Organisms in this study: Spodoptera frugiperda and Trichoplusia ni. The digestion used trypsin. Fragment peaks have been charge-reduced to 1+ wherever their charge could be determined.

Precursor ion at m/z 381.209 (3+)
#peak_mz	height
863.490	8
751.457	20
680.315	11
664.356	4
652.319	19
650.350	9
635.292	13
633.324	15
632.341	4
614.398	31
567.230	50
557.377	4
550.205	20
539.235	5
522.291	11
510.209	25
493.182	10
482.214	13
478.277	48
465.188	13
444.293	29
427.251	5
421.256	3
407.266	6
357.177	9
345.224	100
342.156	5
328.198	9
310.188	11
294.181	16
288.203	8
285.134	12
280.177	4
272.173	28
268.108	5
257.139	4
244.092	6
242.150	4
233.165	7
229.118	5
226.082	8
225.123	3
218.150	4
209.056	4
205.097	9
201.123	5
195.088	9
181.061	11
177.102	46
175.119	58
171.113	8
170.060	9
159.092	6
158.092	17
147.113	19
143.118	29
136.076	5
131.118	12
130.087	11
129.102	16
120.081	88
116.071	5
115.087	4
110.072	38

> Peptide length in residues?
Its length is 10 residues.

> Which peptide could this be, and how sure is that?
ENFHGLVGIR
Probability: 0.99

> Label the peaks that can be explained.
{"110.072": "immonium H", "120.081": "immonium F", "143.118": "int. GL-CO", "158.092": "y1-NH3", "171.113": "int. GL", "175.119": "y1", "195.088": "int. HG", "226.082": "b2-H2O", "244.092": "b2", "257.139": "int. FH-CO", "285.134": "int. FH", "288.203": "y2", "328.198": "y3-NH3", "342.156": "int. FHG", "345.224": "y3", "444.293": "y4", "510.209": "b4-H2O", "557.377": "y5", "567.230": "b5-H2O", "614.398": "y6", "680.315": "b6-H2O", "751.457": "y7"}

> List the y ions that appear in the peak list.
y1, y2, y3, y4, y5, y6 and y7.

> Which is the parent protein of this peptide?
Protein disulfide-isomerase (LOC118272081, A0A9R0D8G2, Spodoptera frugiperda), residues 233 to 242 (shared; other genes: 1).

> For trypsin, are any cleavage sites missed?
There are none.

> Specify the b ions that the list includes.
b2.